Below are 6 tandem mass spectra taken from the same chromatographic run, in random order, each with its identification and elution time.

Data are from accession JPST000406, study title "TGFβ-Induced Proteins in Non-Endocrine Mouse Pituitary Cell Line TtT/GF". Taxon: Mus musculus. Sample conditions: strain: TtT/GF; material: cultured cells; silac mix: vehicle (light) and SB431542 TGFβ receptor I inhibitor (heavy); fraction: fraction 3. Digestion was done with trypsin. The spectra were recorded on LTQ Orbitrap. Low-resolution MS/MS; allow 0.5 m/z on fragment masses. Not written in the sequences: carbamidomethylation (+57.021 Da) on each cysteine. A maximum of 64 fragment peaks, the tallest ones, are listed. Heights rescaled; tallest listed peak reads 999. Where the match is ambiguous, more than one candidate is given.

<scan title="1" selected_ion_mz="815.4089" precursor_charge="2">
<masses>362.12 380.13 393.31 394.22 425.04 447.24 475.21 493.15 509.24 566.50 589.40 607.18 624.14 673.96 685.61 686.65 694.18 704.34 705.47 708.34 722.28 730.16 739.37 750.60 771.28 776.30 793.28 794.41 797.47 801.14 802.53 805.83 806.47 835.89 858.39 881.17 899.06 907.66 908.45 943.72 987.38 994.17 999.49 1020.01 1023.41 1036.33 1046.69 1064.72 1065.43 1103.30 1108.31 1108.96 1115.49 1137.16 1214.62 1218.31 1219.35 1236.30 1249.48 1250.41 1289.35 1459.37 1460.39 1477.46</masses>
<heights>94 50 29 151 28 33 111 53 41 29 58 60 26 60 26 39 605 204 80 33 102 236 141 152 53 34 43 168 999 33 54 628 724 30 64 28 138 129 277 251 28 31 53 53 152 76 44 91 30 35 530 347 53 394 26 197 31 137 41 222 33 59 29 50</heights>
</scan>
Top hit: ELHLNDNPMGDAGLK[+6.0201], almost certain
Annotation: 806.47: p-H2O++ | 694.18: y13++ | 908.45: y9 | 1250.41: y12 | 704.34: b6-H2O | 794.41: y8 | 1023.41: y10 | 394.22: y4 | 739.37: b14++ | 475.21: b4-H2O | 722.28: b6 | 362.12: b3-H2O | 705.47: b6-H2O 13C | 607.18: b5 | 589.40: b5-H2O | 493.15: b4 | 1477.46: b14 | 380.13: b3 | 509.24: y5 | 776.30: y8-H2O
RT: 52.2 min

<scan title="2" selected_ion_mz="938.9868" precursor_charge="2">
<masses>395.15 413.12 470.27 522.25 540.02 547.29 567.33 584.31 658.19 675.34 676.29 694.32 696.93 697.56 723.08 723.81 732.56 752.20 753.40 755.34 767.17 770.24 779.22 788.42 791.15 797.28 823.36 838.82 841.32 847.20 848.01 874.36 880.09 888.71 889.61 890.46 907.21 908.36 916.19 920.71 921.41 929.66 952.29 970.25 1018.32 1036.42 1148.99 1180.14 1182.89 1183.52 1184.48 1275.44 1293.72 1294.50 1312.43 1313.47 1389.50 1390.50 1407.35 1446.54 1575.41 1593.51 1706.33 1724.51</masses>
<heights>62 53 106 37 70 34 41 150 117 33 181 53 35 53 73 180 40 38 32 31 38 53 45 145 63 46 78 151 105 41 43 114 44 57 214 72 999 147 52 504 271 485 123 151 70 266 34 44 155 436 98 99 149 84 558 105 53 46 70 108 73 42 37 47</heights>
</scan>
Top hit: EATEK[+6.0201]EFEPLLNWMK[+6.0201], almost certain
Annotation: 907.21: y7 | 1312.43: y10 | 929.66: p-H2O++ | 1183.52: y9 | 1036.42: y8 | 676.29: b6-H2O | 723.81: y11++ | 970.25: b8 | 838.82: y13++ | 584.31: y4 | 1293.72: b11 | 908.36: y7 13C | 788.42: y12++ or b13-H2O++ | 952.29: b8-H2O | 874.36: y14++ | 1446.54: y11 | 470.27: y3 | 841.32: b7 | 1313.47: y10 13C | 1275.44: b11-H2O | 1184.48: y9 13C | 823.36: b7-H2O | 1018.32: y8-H2O | 1389.50: b12-H2O | 694.32: b6 | 413.12: b4-H2O | 1593.51: b13 | 547.29: b5-H2O
RT: 76.4 min

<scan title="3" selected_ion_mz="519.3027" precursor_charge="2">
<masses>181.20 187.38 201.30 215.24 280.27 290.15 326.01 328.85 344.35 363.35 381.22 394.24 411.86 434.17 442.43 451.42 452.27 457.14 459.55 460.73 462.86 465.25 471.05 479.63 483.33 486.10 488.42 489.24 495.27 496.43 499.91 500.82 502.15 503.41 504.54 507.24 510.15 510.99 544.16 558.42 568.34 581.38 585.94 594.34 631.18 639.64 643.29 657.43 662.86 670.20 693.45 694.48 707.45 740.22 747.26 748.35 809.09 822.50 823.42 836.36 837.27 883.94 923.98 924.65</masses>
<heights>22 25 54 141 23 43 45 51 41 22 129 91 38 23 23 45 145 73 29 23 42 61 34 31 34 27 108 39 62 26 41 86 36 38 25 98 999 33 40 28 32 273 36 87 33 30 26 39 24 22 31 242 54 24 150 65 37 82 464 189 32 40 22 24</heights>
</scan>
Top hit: LTELEATVR[+6.0201], almost certain
Annotation: 510.15: p-H2O++ | 823.42: y7 | 581.38: y5 | 694.48: y6 | 452.27: y4 | 215.24: b2 | 381.22: y3 | 457.14: b4 | 657.43: b6 | 568.34: b5-H2O | 434.17: y4-H2O | 280.27: y2 | 181.20: y1
RT: 38.1 min

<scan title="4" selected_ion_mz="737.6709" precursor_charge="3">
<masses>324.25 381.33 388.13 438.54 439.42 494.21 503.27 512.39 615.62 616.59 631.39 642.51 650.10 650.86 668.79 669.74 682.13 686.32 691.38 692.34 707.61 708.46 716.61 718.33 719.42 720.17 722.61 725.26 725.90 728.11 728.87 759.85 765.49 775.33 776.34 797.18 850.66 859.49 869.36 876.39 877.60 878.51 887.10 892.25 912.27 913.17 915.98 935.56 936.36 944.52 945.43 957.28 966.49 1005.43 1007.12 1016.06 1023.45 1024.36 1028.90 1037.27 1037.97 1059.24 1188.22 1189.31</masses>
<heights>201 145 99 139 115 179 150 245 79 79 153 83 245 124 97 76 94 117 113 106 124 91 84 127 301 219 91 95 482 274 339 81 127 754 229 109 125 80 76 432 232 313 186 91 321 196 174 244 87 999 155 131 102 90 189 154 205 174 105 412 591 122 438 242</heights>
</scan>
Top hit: HWDQDDDFEFTGSHLTVR[+6.0201], almost certain
Annotation: 944.52: y16++ | 775.33: y7 | 1188.22: b9 | 876.39: y8 | 1037.27: y17++ | 912.27: b7 | 512.39: y9++ | 1189.31: b9 13C | 776.34: y7 13C | 1023.45: y9 | 913.17: b7 13C | 887.10: y15++ | 494.21: y4 | 915.98: b15++ | 1016.06: b17++ | 631.39: y5 | 957.28: b16-H2O++ | 718.33: y6 | 765.49: y13++ | 1059.24: b8 | 797.18: b6 | 966.49: b16++ | 388.13: y7++ | 682.13: b5
RT: 58.5 min

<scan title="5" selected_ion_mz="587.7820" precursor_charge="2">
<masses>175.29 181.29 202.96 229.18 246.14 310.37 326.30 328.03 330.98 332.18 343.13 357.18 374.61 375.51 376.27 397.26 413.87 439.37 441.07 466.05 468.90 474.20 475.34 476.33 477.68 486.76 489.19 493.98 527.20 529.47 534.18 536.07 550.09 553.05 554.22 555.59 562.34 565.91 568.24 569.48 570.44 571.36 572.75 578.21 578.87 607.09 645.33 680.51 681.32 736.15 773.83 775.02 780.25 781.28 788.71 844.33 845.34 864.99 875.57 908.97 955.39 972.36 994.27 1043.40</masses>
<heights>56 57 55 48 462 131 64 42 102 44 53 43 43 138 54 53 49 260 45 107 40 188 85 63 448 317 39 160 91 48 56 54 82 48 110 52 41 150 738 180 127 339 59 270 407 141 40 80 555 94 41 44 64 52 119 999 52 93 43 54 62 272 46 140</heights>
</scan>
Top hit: MAQYLEEER[+6.0201], almost certain
Annotation: 844.33: y6 | 568.24: y4 | 681.32: y5 | 477.68: y7-H2O++ | 578.87: p-H2O++ | 486.76: y7++ | 972.36: y7 | 439.37: y3 | 493.98: b4 | 607.09: b5 | 1043.40: y8 | 310.37: y2 | 466.05: a4 | 330.98: b3 | 736.15: b6 | 550.09: y4-H2O | 955.39: y7-NH3 | 202.96: b2 | 845.34: y6 13C | 994.27: b8
RT: 33.8 min

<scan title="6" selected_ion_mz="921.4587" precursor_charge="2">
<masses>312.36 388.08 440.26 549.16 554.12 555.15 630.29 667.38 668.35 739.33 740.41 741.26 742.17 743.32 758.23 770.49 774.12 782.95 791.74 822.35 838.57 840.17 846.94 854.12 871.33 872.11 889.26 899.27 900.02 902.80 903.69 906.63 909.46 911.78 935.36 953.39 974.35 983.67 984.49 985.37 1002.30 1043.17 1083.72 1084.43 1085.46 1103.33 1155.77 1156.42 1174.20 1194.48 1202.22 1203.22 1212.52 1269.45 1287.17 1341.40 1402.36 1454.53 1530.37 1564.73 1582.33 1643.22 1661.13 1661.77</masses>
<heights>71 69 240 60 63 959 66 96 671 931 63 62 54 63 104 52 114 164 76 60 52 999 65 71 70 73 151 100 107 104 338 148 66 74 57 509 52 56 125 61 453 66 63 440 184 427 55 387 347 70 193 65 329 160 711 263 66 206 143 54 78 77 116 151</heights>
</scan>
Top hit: MQQLEQMLTALDQMR[+6.0201], almost certain
Annotation: 840.17: y7 | 555.15: y4 | 739.33: y6 | 668.35: y5 | 953.39: y8 | 1002.30: b8 | 1084.43: y9 | 1103.33: b9 | 1156.42: b10-H2O | 1174.20: b10 | 1212.52: y10 | 1341.40: y11 | 440.26: y3 | 1454.53: y12 | 782.95: y13-H2O++ | 1269.45: b11-H2O | 1661.77: b14 | 889.26: b7 | 1530.37: b13 | 984.49: b8-H2O | 758.23: b6 | 791.74: y13++ | 872.11: b7-NH3 | 871.33: b7-H2O | 1194.48: y10-H2O | 388.08: b3 | 630.29: b5 | 1402.36: b12 | 846.94: y14-H2O++ | 822.35: y7-H2O | 935.36: y8-H2O | 1564.73: y13-H2O | 974.35: a8
RT: 101.2 min